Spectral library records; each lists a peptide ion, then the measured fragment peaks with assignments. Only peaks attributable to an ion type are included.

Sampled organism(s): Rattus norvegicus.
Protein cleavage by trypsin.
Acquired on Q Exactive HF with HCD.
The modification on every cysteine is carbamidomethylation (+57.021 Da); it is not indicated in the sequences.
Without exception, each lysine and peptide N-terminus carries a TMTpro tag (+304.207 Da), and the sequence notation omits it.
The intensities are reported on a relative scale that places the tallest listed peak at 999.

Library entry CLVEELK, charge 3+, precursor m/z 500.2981
201.123:21 <int. VE-28>; 229.118:37 <int. VE>; 231.097:51 <int. EE-28>; 241.082:94 <int. EE-18>; 259.092:59 <int. EE>;
282.705:26 <y2^2>; 305.214:173 <cleaved tag>; 437.250:122 <a1>; 451.320:757 <y1>; 465.245:999 <b1>;
550.334:212 <a2>; 564.404:221 <y2>; 578.329:688 <b2>; 649.403:71 <a3>; 675.435:29 <y3-18>;
677.398:238 <b3>; 693.446:65 <y3>; 804.479:23 <y4-18>; 806.440:139 <b4>; 822.489:48 <y4>;
935.482:39 <b5>
Confidence in the match: 0.99

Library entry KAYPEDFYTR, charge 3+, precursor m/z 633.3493
120.081:231 <Imm-F>; 136.076:241 <Imm-Y>; 157.109:70 <y1-18>; 158.093:266 <y1-17>; 175.119:999 <y1>;
258.157:72 <y2-18>; 259.140:113 <y2-17>; 305.215:579 <cleaved tag>; 342.130:165 <int. PED>; 486.313:187 <b3^2>;
586.299:867 <y4>; 656.874:107 <b6^2>; 701.327:117 <y5>; 927.422:166 <y7>; 1090.483:77 <y8>;
1161.521:106 <y9>
Confidence in the match: 0.99

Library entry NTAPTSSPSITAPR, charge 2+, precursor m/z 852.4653
158.092:213 <y1-17>; 175.119:856 <y1>; 185.092:224 <int. SP>; 255.145:601 <y2-17>; 272.172:390 <y2>;
305.214:915 <cleaved tag>; 343.208:272 <y3>; 391.262:190 <a1>; 419.257:843 <b1>; 492.310:321 <a2>;
520.305:822 <b2>; 563.347:309 <a3>; 573.331:137 <b3-18>; 591.342:999 <b3>; 741.425:327 <y7>;
828.456:196 <y8>; 915.488:138 <y9>; 945.495:134 <b7-18>; 963.504:165 <b7>; 1113.589:977 <y11>;
1184.626:343 <y12>; 1285.670:192 <y13>
Confidence in the match: 0.99

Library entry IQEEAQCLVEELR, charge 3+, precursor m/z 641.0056
158.092:130 <y1-17>; 175.119:425 <y1>; 185.165:57 <int. LV-28>; 200.103:120 <int. AQ>; 213.160:40 <int. LV>;
229.118:83 <int. VE>; 231.097:48 <int. EE-28>; 241.082:295 <int. EE-18>; 246.127:205 <int. CL-28>; 258.108:49 <int. QE>;
259.092:187 <int. EE>; 271.176:131 <y2-17>; 274.122:111 <int. CL>; 288.203:508 <y2>; 289.096:46 <int. QC>;
305.214:195 <cleaved tag>; 358.161:74 <int. VEE>; 373.190:67 <int. CLV>; 390.303:279 <a1>; 417.245:222 <y3>;
418.298:999 <b1>; 518.362:48 <a2>; 528.278:54 <y4-18>; 546.288:358 <y4>; 546.357:670 <b2>;
645.356:531 <y5>; 647.404:107 <a3>; 675.399:684 <b3>; 758.440:357 <y6>; 776.447:91 <a4>;
804.442:485 <b4>; 875.479:186 <b5>; 901.444:44 <y7-17>; 918.471:396 <y7>; 1003.538:61 <b6>;
1029.503:107 <y8-17>; 1046.530:110 <y8>; 1117.566:83 <y9>
Confidence in the match: 0.99

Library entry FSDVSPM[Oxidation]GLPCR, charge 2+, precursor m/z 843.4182
120.081:103 <Imm-F>; 158.093:128 <y1-17>; 175.119:494 <y1>; 305.214:445 <cleaved tag>; 318.123:185 <y2-17>;
415.175:740 <y3-17>; 424.288:255 <a1>; 432.202:381 <y3>; 452.283:303 <b1>; 545.285:86 <y4>;
602.308:246 <y5>; 626.346:127 <a3>; 654.342:589 <b3>; 725.415:124 <a4>; 753.410:221 <b4>;
782.399:225 <y7-64>; 811.419:663 <precursor-64^2>; 822.430:78 <b5-18>; 840.442:391 <b5>; 869.429:162 <y8-64>;
968.498:999 <y9-64>; 1077.553:101 <b8-64>; 1083.522:108 <y10-64>; 1170.557:195 <y11-64>
Confidence in the match: 0.99